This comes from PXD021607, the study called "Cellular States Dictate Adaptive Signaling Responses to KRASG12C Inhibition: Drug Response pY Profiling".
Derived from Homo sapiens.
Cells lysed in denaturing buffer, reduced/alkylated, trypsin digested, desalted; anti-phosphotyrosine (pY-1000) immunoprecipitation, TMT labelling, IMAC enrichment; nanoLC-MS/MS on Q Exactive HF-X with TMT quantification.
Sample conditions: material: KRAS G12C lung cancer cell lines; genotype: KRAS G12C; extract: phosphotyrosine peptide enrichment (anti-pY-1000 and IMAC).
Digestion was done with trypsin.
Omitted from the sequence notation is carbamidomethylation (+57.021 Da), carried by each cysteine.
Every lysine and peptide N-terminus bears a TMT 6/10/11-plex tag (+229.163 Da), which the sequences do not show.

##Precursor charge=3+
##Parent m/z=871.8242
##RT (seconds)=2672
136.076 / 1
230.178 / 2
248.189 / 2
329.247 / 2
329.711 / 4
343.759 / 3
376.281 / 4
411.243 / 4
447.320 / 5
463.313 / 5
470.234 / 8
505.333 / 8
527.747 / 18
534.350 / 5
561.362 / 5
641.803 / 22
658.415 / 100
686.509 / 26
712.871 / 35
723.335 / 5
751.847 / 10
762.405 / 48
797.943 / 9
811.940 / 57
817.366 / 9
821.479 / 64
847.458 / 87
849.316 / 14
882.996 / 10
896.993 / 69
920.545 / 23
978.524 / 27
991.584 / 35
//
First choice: VKPPEGY(+79.97)DVVAVYPNAK (confidence 0.90)
Mods: phosphorylation on Y7; Calculated monoisotopic mass: 2612.4224 Da; Matched intensity: 83%; Cleavages seen: 11 of 16; Species: Homo sapiens; Measured neutral mass: 2612.451 Da
Peak labels: 376.281 = y1, 447.320 = y2, 561.362 = y3, 658.415 = y4, 329.711 = y4²⁺, 821.479 = y5, 411.243 = y5²⁺, 920.545 = y6, 991.584 = y7, 686.509 = b2, 343.759 = b2²⁺, 505.333 = b5²⁺, 712.871 = b8²⁺, 762.405 = b9²⁺, 811.940 = b10²⁺, 847.458 = b11²⁺, 896.993 = b12²⁺, 978.524 = b13²⁺, 136.076 = immonium Y